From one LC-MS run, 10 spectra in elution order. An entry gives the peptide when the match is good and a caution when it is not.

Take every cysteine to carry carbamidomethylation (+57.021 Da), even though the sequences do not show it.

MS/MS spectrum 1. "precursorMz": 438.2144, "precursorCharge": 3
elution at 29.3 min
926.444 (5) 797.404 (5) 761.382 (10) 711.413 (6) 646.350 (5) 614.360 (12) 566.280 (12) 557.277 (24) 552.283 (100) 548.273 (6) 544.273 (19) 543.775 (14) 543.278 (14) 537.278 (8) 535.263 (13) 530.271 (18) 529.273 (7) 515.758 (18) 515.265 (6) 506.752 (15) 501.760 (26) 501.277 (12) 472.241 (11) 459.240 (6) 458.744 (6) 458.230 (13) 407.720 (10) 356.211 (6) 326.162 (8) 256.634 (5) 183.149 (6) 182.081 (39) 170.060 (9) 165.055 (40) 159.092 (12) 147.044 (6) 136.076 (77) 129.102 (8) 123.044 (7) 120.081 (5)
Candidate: WRDVTRESTY
How sure: very high
Theoretical neutral mass: 1311.6208 Da | Precursor error: +0.5 ppm | Protein: Cytochrome c oxidase subunit 3 (MT-CO3, P00414) | Taxon: Homo sapiens | Precursor neutral mass: 1311.621 Da | Residues the ladder does not order: W1-R6
Peak identities:
136.08 immonium Y
159.09 immonium W
182.08 y1
326.16 b2-NH3
407.72 b6++
472.24 b7++
506.75 b8-H2O++
515.76 b8++
566.28 b9++
797.40 b6-NH3
926.44 b7-NH3

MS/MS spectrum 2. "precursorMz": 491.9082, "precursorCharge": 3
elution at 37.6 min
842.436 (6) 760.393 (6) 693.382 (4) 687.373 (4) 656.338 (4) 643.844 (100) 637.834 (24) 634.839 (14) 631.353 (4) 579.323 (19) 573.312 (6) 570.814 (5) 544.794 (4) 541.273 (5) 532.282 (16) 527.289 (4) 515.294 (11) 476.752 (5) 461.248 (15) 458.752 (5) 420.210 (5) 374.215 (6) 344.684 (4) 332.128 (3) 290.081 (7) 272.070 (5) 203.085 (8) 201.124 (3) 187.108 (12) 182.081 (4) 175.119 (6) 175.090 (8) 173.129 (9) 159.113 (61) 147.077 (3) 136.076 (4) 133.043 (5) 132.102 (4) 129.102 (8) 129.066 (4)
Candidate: HSSVRTGNLETCL
How sure: moderate
Precursor neutral mass: 1472.703 Da
Peak identities:
132.10 y1
133.04 immonium C(cam)
420.21 b8++
476.75 b9++
541.27 b10++

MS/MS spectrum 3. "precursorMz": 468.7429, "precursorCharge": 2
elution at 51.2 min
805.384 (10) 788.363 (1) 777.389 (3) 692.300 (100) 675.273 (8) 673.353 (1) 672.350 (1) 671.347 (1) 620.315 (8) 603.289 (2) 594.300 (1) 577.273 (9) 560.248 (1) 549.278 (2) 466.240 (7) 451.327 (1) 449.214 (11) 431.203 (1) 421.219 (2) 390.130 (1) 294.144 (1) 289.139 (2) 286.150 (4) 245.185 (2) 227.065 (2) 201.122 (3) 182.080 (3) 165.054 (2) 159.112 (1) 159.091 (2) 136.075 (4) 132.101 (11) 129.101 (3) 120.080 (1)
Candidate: REYQDLL
How sure: high
Theoretical neutral mass: 935.4712 Da | Precursor error: +0.0 ppm | Precursor neutral mass: 935.471 Da | Residues the ladder does not order: R1-E2
Peak identities:
132.10 y1
136.08 immonium Y
245.19 y2
286.15 b2
289.14 b4++
421.22 a3
431.20 b3-H2O
449.21 b3
549.28 a4
560.25 b4-NH3
577.27 b4
675.27 b5-NH3
692.30 b5
777.39 a6
788.36 b6-NH3
805.38 b6

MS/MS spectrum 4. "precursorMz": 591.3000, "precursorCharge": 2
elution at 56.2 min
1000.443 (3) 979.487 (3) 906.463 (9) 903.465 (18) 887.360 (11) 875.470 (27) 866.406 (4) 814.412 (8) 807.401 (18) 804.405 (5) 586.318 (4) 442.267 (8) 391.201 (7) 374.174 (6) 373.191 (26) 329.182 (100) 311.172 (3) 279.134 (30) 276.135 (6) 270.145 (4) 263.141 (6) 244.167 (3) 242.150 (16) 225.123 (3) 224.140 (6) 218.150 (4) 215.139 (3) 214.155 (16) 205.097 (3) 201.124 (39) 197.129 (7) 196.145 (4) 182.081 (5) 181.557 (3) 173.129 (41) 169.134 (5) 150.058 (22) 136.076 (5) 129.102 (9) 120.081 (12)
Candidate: AGFVSERGVPY
How sure: high
Theoretical neutral mass: 1180.5877 Da | Precursor error: -1.9 ppm | Protein: Myotubularin-related protein 5 (SBF1, O95248) | Taxon: Homo sapiens | Precursor neutral mass: 1180.585 Da | Residues the ladder does not order: A1-F3, S5-G8
Peak identities:
120.08 immonium F
136.08 immonium Y
182.08 y1
276.14 b3
279.13 y2
391.20 int GFVS
804.41 b8
807.40 y7
875.47 a9
903.47 b9
906.46 y8

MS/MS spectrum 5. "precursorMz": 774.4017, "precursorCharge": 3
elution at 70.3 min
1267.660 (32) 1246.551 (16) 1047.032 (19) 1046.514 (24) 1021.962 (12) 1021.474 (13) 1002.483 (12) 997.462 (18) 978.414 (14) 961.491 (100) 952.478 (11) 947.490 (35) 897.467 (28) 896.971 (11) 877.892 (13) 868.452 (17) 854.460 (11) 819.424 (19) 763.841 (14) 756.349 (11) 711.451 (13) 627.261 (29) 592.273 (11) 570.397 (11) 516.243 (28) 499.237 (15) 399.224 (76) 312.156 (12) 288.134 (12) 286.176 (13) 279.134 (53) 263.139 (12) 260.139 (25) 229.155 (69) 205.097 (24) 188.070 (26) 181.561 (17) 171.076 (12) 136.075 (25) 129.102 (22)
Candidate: unassigned
Precursor neutral mass: 2320.183 Da

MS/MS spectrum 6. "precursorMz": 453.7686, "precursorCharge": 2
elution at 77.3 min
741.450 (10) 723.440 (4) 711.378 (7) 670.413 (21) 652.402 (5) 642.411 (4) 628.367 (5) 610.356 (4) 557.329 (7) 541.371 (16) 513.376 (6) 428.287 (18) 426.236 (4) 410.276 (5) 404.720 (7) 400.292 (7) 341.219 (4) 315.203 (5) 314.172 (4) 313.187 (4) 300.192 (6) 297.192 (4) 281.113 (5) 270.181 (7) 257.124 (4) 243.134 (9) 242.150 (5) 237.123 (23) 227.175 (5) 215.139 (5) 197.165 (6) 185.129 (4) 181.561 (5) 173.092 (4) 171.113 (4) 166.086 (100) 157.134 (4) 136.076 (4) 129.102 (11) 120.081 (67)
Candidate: KSVILEAF
How sure: high
Theoretical neutral mass: 905.5222 Da | Precursor error: +0.5 ppm | Protein: Cullin-associated NEDD8-dissociated protein 1 (CAND1, Q86VP6) | Taxon: Homo sapiens | Precursor neutral mass: 905.523 Da | Residues the ladder does not order: K1-V3
Peak identities:
120.08 immonium F
166.09 y1
215.14 int LE-CO
227.18 int IL
237.12 y2
243.13 int LE
297.19 b3-H2O
300.19 int SVI
314.17 int LEA
315.20 b3
400.29 a4
410.28 b4-H2O
428.29 b4
513.38 a5
541.37 b5
652.40 b6-H2O
670.41 b6
723.44 b7-H2O
741.45 b7

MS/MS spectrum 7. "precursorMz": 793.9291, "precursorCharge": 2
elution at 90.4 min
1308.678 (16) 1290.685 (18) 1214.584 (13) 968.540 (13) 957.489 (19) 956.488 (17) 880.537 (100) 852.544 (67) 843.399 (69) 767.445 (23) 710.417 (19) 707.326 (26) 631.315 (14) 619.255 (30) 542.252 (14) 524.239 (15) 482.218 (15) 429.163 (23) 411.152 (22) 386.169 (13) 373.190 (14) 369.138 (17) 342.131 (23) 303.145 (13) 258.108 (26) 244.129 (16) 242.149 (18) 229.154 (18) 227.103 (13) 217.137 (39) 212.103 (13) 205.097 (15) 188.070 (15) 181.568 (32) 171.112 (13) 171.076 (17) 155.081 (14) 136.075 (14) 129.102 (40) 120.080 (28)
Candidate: RVVAQGVGIPEDSIF
How sure: moderate
Precursor neutral mass: 1585.844 Da
Peak identities:
120.08 immonium F
707.33 y6
710.42 b7
767.45 b8
880.54 b9
1214.58 y12-H2O
1290.69 b13-H2O
1308.68 b13

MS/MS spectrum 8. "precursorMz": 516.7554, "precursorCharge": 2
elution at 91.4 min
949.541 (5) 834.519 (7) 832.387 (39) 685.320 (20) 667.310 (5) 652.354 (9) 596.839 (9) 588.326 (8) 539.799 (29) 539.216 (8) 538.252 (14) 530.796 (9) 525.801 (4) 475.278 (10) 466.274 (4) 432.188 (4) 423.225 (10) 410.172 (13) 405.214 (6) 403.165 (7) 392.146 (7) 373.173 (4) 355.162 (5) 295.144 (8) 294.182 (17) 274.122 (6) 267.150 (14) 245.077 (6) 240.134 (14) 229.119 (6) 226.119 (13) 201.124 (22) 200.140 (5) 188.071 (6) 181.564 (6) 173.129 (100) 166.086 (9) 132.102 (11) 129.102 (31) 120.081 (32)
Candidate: SIFFDEKF
How sure: very high
Theoretical neutral mass: 1031.4964 Da | Precursor error: -0.1 ppm | Protein: Synaptotagmin-12 (SYT12, Q8IV01) | Taxon: Homo sapiens | Precursor neutral mass: 1031.496 Da | Residues the ladder does not order: S1-I2
Peak identities:
120.08 immonium F
166.09 y1
173.13 a2
201.12 b2
245.08 int DE
267.15 int FF-CO
294.18 y2
295.14 int FF
355.16 int DEK-H2O
373.17 int DEK
392.15 int FDE
405.21 y3-H2O
410.17 int FFD
423.23 y3
538.25 y4
539.22 int FFDE
667.31 y5-H2O
685.32 y5
832.39 y6

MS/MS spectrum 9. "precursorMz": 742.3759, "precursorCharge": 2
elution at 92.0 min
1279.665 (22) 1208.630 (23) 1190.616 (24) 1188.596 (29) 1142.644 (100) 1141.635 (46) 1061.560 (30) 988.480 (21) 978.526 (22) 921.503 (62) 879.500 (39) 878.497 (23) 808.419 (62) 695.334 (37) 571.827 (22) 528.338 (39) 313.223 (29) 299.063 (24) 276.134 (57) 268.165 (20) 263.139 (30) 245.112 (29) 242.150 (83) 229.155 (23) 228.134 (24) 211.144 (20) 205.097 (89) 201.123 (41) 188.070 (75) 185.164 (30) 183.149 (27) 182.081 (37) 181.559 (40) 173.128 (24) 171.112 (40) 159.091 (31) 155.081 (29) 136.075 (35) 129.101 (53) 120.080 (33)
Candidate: LVTEHDLLGTEAW
How sure: very high
Theoretical neutral mass: 1482.7355 Da | Precursor error: +1.2 ppm | Protein: GPI-anchor transamidase component GPAA1 (GPAA1, O43292) | Taxon: Homo sapiens | Precursor neutral mass: 1482.737 Da | Residues the ladder does not order: L1-D6, T10-E11
Peak identities:
159.09 immonium W
185.16 a2
205.10 y1
276.13 y2
695.33 b6
808.42 b7
921.50 b8
978.53 b9
1061.56 b10-H2O

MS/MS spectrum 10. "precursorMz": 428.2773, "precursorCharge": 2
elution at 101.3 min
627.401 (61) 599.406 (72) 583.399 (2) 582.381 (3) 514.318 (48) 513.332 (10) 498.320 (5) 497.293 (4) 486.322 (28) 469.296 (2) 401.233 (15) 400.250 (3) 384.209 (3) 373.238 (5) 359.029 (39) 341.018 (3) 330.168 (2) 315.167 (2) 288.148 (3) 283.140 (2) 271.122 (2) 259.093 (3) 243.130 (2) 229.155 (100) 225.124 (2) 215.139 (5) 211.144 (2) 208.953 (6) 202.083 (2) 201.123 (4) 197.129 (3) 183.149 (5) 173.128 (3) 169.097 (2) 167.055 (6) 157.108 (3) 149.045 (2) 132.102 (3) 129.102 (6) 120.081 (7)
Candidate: RMIILPL
How sure: high
Theoretical neutral mass: 854.5412 Da | Precursor error: -1.3 ppm | Precursor neutral mass: 854.540 Da | Residues the ladder does not order: R1-M2
Peak identities:
132.10 y1
211.14 y2-H2O
229.16 y2
271.12 b2-NH3
288.15 b2
373.24 a3
384.21 b3-NH3
401.23 b3
486.32 a4
497.29 b4-NH3
514.32 b4
599.41 a5
627.40 b5

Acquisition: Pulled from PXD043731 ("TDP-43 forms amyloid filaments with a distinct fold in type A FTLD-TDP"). Biological source: Homo sapiens. Proteolysis was carried out with chymotrypsin. Tandem mass spectra were obtained on Orbitrap Eclipse by means of HCD fragmentation.